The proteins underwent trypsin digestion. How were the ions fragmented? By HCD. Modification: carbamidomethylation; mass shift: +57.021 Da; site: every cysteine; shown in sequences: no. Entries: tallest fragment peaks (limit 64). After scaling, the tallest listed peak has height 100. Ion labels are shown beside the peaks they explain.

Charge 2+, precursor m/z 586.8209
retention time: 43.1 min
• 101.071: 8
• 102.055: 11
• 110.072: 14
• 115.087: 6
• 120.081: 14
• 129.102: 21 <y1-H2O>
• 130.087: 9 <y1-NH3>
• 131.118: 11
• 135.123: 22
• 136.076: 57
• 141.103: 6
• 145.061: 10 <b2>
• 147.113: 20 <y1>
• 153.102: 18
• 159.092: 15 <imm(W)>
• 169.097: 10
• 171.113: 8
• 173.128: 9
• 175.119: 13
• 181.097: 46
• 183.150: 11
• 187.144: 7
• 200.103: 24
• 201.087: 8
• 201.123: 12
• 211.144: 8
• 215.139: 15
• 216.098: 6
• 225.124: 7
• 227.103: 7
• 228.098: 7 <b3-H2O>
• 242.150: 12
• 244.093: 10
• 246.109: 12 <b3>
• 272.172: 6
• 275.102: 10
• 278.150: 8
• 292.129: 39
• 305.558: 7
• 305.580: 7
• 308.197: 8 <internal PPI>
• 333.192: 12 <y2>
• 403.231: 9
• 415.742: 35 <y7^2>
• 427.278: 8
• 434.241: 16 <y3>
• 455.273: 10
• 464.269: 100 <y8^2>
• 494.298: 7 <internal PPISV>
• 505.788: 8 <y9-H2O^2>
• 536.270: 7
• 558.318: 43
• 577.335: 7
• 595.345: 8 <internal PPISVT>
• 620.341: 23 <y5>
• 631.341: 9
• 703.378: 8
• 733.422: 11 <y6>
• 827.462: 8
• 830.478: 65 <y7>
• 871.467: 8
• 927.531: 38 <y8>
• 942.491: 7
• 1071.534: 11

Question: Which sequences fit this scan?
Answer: SGTPPISVTWK (confidence 99%)

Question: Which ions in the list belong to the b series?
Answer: b2 and b3.

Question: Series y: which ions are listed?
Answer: y1, y2, y3, y5, y6, y7 and y8.